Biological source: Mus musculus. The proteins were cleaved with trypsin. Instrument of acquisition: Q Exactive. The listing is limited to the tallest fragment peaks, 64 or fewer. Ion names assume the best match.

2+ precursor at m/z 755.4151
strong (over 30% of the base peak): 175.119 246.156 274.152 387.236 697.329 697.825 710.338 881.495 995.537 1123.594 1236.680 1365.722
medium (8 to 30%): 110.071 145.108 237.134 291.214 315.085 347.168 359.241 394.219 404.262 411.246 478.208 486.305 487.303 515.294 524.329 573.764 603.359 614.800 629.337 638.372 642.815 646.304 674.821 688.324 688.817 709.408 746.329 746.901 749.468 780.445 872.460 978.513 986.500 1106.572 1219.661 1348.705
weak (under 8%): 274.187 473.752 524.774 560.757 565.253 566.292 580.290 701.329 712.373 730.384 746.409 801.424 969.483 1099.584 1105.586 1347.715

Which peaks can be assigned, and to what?
imm H at 110.071 | cleaved tag at 145.108 | y1 at 175.119 | internal HV at 237.134 | a1 at 246.156 | b1 at 274.152 | y2 at 274.187 | a2 at 359.241 | b2 at 387.236 | y3-NH3 at 394.219 | y3 at 411.246 | a3 at 487.303 | b3 at 515.294 | y4 at 524.329 | b4 at 629.337 | y5 at 638.372 | y6 at 709.408 | b5-H2O at 712.373 | b5 at 730.384 | prec-H2O^2 at 746.409 | prec-NH3^2 at 746.901 | y7 at 780.445 | b6 at 801.424 | b7 at 872.460 | y8 at 881.495 | b8-NH3 at 969.483 | y9-NH3 at 978.513 | b8 at 986.500 | y9 at 995.537 | b9 at 1099.584 | y10-H2O at 1105.586 | y10-NH3 at 1106.572 | y10 at 1123.594 | y11-NH3 at 1219.661 | y11 at 1236.680

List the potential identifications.
[iTRAQ4plex]-ELQNTAANLHVR
Posterior probability: 99%

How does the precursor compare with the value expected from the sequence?
Calculation gives m/z 755.4163, hence an error of -1.6 ppm.

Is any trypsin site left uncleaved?
It has none.

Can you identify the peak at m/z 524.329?
m/z 524.329 corresponds to y4, i.e. the last 4 residues (LHVR), charge 1+.